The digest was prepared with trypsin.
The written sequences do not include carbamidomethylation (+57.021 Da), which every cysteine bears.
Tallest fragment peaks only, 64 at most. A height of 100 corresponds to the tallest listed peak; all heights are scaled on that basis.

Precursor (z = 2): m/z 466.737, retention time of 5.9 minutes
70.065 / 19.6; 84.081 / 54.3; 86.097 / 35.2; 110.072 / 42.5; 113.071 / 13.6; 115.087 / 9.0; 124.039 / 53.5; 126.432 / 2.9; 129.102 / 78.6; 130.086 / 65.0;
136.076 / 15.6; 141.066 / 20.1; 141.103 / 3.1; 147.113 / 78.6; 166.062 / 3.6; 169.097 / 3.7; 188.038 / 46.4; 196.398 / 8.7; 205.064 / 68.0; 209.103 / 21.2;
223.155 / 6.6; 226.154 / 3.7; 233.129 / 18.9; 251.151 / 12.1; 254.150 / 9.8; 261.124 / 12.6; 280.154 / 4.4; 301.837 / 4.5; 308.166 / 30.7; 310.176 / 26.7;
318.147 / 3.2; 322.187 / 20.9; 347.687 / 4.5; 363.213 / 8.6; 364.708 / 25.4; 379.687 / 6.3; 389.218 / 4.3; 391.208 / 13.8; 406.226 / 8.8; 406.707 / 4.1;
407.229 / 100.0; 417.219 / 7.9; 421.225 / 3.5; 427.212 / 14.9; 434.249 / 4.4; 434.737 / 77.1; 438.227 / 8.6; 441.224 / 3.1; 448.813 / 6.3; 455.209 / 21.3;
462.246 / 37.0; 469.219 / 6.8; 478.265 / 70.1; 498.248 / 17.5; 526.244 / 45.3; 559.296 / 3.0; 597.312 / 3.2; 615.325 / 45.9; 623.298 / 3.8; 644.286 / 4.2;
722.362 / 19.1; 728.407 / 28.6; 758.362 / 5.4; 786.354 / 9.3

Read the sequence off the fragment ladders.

Precursor neutral mass is 931.459 Da (m/z 466.737, charge state 2+).

With water plus a proton (19.018) as the starting point, the y ladder from the C-terminus reads:
y1 147.113: +128.095 = K
y2 310.176: +163.063 = Y
y3 407.229: +97.053 = P
y4 478.265: +71.036 = A
y5 615.325: +137.060 = H
y6 728.407: +113.082 = L/I
Spacing between the final y ion and MH+: 204.06 = a gap that may be G + M(+15.99) (this step gives no order)

The b series goes from the N-terminus, and its starting value is a proton (1.007):
b2 205.064: +204.057 = a gap that may be G + M(+15.99) (this step gives no order)
b3 318.147: +113.083 = L/I
b4 455.209: +137.062 = H
b5 526.244: +71.035 = A
b6 623.298: +97.054 = P
b7 786.354: +163.056 = Y
Last b ion to MH+ minus water: 128.10 = K

These singly charged ions give only part of the sequence: {204.057}LHAPYK. Read L as L or I.

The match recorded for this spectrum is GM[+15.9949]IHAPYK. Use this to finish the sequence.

GM[+15.9949] accounts for the 204.057 gap (calc. 204.057).
Total: 931.459 Da calculated, 931.459 Da from the precursor.

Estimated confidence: 0.99
Explained peaks: y1 (147.113), y2 (310.176), y3 (407.229), y4 (478.265), y5 (615.325), y5^2 (308.166), y6 (728.407), y6^2 (364.708), y7^2 (438.227), b2 (205.064), b3 (318.147), b4 (455.209), b5 (526.244), b6 (623.298), b7 (786.354), y1-H2O (129.102), y1-NH3 (130.086), y3-H2O (389.218), y7-CH4SO^2 (406.226), b2-CH4SO (141.066), b3-CH4SO (254.150), b4-CH4SO (391.208), b5-CH4SO (462.246), b6-CH4SO (559.296), b7-CH4SO (722.362), a4 (427.212), a5 (498.248), a7 (758.362), precursor-CH4SO^2 (434.737), int. AP-CO (141.103), int. AP (169.097), int. HA (209.103), int. IH-CO (223.155), int. PY-CO (233.129), int. IH (251.151), int. PY (261.124), int. IHA (322.187), int. HAPY (469.219), immonium P (70.065), immonium K-NH3 (84.081), immonium L/I (86.097), immonium H (110.072), immonium Y (136.076)